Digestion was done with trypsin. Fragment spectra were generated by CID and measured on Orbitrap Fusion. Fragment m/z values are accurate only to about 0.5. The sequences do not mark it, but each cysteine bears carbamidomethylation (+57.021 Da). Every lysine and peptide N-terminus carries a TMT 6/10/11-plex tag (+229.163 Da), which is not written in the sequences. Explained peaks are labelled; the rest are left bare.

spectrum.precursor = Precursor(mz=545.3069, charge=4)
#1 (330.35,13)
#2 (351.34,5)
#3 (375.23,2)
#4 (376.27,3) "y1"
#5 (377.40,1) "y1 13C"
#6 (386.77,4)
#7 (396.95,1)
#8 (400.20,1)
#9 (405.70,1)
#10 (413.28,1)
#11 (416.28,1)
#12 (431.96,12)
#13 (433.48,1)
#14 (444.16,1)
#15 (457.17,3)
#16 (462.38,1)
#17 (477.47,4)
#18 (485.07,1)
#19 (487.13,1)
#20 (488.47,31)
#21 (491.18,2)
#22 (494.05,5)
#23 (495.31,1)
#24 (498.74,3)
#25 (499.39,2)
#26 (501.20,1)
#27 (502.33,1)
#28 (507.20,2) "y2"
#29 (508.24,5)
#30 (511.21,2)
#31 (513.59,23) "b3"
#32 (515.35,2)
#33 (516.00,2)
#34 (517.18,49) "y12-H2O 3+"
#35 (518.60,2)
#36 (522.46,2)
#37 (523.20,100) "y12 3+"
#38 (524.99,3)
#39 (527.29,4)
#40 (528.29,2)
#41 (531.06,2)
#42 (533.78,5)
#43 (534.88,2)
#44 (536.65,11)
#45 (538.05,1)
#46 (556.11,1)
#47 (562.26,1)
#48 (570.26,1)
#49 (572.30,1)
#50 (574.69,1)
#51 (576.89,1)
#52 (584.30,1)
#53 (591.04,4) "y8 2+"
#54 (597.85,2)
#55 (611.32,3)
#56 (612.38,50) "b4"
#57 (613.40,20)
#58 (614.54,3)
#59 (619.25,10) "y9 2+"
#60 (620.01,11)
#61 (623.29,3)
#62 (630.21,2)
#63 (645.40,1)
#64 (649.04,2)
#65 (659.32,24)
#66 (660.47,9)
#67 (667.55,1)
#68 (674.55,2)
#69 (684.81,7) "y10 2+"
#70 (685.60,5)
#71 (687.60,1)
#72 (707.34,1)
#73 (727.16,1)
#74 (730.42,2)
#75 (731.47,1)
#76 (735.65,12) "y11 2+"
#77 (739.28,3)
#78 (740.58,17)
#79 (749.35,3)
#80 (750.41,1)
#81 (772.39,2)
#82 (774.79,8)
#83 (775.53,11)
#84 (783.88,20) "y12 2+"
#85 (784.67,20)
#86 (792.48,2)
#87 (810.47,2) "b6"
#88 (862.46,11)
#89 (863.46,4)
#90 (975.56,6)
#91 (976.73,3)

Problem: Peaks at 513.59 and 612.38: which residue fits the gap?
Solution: A residue mass of 99.07, that of valine (V), matches the observed gap of 98.79.

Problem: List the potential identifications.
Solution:
#1 VALVPTMGNLHDGHMK [99%]

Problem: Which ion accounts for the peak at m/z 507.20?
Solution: That peak, m/z 507.20, is y2: the last 2 residues (MK), charge 1+.

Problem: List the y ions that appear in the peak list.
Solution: y1, y2, y8, y9, y10, y11 and y12.

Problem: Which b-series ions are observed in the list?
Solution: b3, b4 and b6.

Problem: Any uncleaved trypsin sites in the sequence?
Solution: The peptide contains none.